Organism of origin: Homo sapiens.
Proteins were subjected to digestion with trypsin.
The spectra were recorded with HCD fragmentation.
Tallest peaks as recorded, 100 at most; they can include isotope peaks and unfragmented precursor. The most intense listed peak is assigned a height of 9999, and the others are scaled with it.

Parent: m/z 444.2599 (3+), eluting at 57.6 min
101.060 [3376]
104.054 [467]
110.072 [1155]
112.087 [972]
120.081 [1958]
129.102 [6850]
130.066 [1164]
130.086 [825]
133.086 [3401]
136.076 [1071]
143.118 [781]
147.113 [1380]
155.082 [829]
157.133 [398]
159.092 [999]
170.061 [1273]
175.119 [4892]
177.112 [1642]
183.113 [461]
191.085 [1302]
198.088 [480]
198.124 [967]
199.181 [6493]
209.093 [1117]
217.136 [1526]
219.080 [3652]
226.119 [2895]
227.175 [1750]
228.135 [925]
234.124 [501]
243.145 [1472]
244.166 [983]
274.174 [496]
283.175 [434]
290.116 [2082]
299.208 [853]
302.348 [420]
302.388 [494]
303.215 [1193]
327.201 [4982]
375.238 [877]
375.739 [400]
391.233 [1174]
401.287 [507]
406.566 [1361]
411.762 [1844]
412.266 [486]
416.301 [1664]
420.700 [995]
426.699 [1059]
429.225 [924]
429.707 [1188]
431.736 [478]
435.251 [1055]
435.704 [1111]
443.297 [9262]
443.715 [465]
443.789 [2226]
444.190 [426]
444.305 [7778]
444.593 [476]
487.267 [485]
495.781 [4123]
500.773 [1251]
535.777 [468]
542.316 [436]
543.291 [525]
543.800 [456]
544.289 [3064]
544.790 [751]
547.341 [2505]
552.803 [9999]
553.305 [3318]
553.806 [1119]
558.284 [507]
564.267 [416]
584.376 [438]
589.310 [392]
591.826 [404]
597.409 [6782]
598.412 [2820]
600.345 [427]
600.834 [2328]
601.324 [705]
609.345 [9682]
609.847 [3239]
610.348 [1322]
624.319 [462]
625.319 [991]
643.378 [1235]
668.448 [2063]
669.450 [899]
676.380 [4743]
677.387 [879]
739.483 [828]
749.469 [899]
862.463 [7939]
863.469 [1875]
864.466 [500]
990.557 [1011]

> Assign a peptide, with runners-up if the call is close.
ILNKWEMLKR
ID confidence: 99%

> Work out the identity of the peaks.
552.803 y8++, 609.345 y9++, 862.463 y6, 199.181 a2, 175.119 y1, 676.380 y5, 495.781 y7++, 553.305 y8++ isotope, 609.847 y9++ isotope, 544.289 y8-NH3++, 547.341 y4, 600.834 y9-NH3++, 863.469 y6 isotope, 227.175 b2, 416.301 y3, 243.145 int NK, 406.566 y9+++, 610.348 y9++ 2nd isotope, 303.215 y2, 553.806 y8++ 2nd isotope, 990.557 y7, 159.092 immonium W, 112.087 immonium R-NH3, 228.135 int LN, 429.225 int NKW, 677.387 y5 isotope, 544.790 y8-NH3++ isotope, 864.466 y6 2nd isotope, 274.174 y4++, 487.267 y7-NH3++, 431.736 y6++, 104.054 immonium M, 543.800 y8-H2O++, 600.345 y9-H2O++